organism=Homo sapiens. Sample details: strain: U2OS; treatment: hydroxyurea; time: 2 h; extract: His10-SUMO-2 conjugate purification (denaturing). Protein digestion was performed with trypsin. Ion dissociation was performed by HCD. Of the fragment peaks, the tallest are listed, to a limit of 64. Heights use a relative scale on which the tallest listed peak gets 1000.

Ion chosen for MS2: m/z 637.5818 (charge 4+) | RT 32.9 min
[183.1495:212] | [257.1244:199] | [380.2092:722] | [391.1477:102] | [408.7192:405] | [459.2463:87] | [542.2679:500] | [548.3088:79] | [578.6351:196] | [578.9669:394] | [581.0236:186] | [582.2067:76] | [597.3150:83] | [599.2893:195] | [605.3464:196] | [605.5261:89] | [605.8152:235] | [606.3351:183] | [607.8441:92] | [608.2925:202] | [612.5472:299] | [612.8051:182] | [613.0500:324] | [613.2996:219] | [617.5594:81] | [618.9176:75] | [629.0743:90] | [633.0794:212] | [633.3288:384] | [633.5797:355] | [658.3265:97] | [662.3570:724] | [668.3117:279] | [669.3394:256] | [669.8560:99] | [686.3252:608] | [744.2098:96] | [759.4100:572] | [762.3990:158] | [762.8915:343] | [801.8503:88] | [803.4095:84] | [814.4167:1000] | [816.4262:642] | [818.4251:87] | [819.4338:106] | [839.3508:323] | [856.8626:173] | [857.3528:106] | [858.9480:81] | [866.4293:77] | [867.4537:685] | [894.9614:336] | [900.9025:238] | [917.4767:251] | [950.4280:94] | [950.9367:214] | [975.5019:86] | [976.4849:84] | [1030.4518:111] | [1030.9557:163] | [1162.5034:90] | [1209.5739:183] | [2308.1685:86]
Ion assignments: y5 (548.3088) | y6 (605.3464) | y7 (662.3570) | y8 (759.4100) | y8++ (380.2092) | y9 (816.4262) | y9++ (408.7192) | y10 (917.4767) | y10++ (459.2463) | y12 (1209.5739) | y13++ (669.3394) | y16++ (867.4537) | y16+++ (578.6351) | b5 (542.2679) | b6 (599.2893) | b7 (686.3252) | b8 (814.4167) | b11++ (605.8152) | b12++ (669.8560) | b15++ (866.4293) | b16++ (894.9614) | y16-NH3++ (858.9480) | b7-H2O (668.3117) | b11-NH3++ (597.3150) | a7 (658.3265) | parent-H2O++++ (633.0794) | parent-NH3++++ (633.3288) | y16+++ iso1 (578.9669) | parent-NH3++++ iso1 (633.5797)
Likeliest peptide: GNRVDGSKPIWKYETGPGGTSRGK [99%]
Formula: C110H175N35O35 | Calculated monoisotopic mass: 2546.2990 Da | Precursor mass error: -0.3 ppm | Protein: FMR1-interacting protein NUFIP2 (NUFIP2, Q7Z417) | Neutral mass: 2546.298 Da | Order not fixed by the main ion series: G1-D5, P9-W11, Y13-E14, T20-K24